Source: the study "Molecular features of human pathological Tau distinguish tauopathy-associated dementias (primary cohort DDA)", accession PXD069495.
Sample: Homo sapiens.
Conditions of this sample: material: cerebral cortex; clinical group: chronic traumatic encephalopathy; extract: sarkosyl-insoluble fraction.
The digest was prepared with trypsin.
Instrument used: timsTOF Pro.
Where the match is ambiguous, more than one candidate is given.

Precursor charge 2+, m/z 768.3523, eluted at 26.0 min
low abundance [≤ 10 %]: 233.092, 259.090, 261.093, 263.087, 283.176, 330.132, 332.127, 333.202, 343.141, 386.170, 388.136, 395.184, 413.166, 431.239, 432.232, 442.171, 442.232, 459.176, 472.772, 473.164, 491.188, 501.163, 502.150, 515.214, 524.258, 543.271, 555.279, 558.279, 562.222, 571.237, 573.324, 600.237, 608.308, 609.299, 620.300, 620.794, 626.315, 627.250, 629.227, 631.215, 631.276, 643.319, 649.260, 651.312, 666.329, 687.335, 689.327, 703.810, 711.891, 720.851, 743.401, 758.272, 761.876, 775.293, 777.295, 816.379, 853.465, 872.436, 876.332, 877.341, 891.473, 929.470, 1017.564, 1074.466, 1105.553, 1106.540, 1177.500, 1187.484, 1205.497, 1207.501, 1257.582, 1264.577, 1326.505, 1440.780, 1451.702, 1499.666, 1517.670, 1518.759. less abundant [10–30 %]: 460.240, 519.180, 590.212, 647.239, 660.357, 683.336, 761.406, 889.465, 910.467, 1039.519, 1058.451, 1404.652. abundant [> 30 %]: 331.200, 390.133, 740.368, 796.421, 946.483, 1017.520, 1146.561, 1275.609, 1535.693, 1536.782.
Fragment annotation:
y9: 946.483
y10: 1017.520
y12: 1275.609
p: 1535.693
y3: 331.200
y11: 1146.561
b3: 390.133
y7: 761.406
y4: 460.240
b4: 519.180
y6: 660.357
b5: 590.212
y13: 1404.652
y8: 889.465
b10-H2O: 1058.451
b6: 647.239
y12-H2O: 1257.582
b7: 775.293
b2: 261.093
y5: 573.324
y4-H2O: 442.232
int(EEEA): 459.176
b11: 1205.497
a2: 233.092
a5: 562.222
b8 13C: 877.341
y8-NH3: 872.436
int(EEA): 330.132
b8: 876.332
int(EEE): 388.136
y9-NH3: 929.470
a11: 1177.500
b11-H2O: 1187.484
b4-H2O: 501.163
int(EAGQ): 386.170
b6-H2O: 629.227
y7-H2O: 743.401
b7-NH3: 758.272
Top candidate: MEEEAGQTSIEPSK
Assignment confidence: 99%
Alternatives: nothing close
Formula: C62H102N16O27S
Explained intensity: 55%
Bond coverage: 11 of 13
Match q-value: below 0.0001
Protein's organism: Homo sapiens
Precursor neutral mass: 1534.690 Da
Residues whose order the peaks leave open: P12-K14